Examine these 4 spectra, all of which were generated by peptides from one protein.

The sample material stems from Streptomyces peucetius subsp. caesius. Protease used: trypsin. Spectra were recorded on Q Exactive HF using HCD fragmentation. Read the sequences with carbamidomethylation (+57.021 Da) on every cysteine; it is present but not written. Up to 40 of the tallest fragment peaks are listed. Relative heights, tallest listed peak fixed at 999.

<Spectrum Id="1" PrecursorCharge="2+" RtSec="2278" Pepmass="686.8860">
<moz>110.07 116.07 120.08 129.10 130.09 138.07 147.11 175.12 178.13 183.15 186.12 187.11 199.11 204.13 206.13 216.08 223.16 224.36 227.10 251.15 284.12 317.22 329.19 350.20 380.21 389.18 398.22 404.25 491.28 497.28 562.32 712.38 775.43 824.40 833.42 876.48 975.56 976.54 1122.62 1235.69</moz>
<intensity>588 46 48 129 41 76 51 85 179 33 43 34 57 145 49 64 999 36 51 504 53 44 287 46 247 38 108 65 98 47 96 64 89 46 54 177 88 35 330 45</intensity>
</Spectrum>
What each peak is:
ion	m/z
y1 +K	147.11
y2 +G	204.13
y3 +L	317.22
y4 +S	404.25
y5 +S	491.28
y6 +A	562.32
y9 +GGV	775.43
y10 +T	876.48
y11 +V	975.56
y12 +F	1122.62
y13 +I	1235.69
b2 +HI	251.15
b3 +F	398.22
b4 +V	497.28
b7 +TGG	712.38
y1-H2O	129.10
y1-NH3	130.09
y2-H2O	186.12
y2-NH3	187.11
b3-H2O	380.21
a2	223.16
imm(H)	110.07
imm(F)	120.08
Putative IDs:
  HIFVTGGVASSLGK	high

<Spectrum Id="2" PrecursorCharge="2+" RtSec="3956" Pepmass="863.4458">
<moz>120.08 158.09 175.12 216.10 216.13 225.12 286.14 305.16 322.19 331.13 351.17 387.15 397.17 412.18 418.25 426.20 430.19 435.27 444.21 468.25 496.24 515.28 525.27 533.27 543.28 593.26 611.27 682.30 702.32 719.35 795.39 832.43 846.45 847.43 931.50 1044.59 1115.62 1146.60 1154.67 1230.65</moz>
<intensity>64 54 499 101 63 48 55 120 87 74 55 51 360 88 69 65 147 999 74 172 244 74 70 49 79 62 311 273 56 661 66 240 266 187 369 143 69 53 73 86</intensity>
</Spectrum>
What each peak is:
ion	m/z
y1 +R	175.12
y7	719.35
y8 +I	832.43
y9 +V	931.50
y10 +I	1044.59
y11 +A	1115.62
y12 +D	1230.65
b2 +(-17.03)-QL	225.12
b4 +GD	397.17
b5 +V	496.24
b6 +D	611.27
b7 +A	682.30
b8 +I	795.39
y1-NH3	158.09
y7-NH3	702.32
b6-H2O	593.26
a5	468.25
internal LGD	286.14
internal GDVD	387.15
imm(F)	120.08
Putative IDs:
  (-17.03)-QLGDVDAIVIPGGFGER	high

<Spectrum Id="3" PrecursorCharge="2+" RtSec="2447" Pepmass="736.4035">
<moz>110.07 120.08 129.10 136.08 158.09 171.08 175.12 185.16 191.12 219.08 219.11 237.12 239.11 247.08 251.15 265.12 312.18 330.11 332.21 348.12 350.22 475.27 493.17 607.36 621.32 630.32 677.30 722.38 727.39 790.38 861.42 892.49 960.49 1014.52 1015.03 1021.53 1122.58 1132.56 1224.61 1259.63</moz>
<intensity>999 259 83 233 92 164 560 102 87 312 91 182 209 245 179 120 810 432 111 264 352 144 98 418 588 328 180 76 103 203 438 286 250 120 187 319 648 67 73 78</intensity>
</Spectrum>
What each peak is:
ion	m/z
y1 +R	175.12
y5	607.36
y6 +D	722.38
y8 +GL	892.49
y9 +E	1021.53
y10 +T	1122.58
y11 +H	1259.63
y11++	630.32
b3 +VLH	350.22
y1-NH3	158.09
y11-H2O++	621.32
b3-H2O	332.21
a2	185.16
internal HT	239.11
internal LH	251.15
imm(H)	110.07
imm(Y)	136.08
Putative IDs:
  VLHTEGLDAYVVR	high
Looks chimeric with: DMTYVALSYDHR, charge 2, m/z 735.84; its peaks: b2 247.08, y2 312.18, b3 348.12, y5 677.30, y6 790.38, y7 861.42, y8 960.49, y10 1224.61

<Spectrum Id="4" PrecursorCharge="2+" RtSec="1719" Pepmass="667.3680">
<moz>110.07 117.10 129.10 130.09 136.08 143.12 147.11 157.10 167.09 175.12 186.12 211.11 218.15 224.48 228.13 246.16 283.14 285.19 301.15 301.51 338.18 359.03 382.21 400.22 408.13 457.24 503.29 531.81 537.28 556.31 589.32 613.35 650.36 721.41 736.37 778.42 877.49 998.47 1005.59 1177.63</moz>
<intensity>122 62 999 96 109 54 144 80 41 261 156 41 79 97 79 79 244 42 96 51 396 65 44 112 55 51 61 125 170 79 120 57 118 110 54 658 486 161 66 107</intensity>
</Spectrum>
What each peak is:
ion	m/z
y1 +R	175.12
y2 +A	246.16
y4 +QY	537.28
y5 +I	650.36
y6 +A	721.41
y7 +G	778.42
y8 +V	877.49
y9 +K	1005.59
y9++	503.29
y10++ +G	531.81
y11 +D	1177.63
y11++	589.32
b2 +GV	157.10
b5 +DGK	457.24
b6 +V	556.31
a2	129.10
internal GK	186.12
internal VGA	228.13
internal GKV	285.19
internal DGK	301.15
internal VDGK	400.22
imm(Y)	136.08
Putative IDs:
  GVDGKVGAIQYAR	high

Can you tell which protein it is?
CTP synthase (pyrG, A0ABY6I309).

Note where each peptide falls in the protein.
HIFVTGGVASSLGK (5-18), VLHTEGLDAYVVR (251-263), QLGDVDAIVIPGGFGER (343-359), GVDGKVGAIQYAR (360-372).

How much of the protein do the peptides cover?
57/544 residues (10%).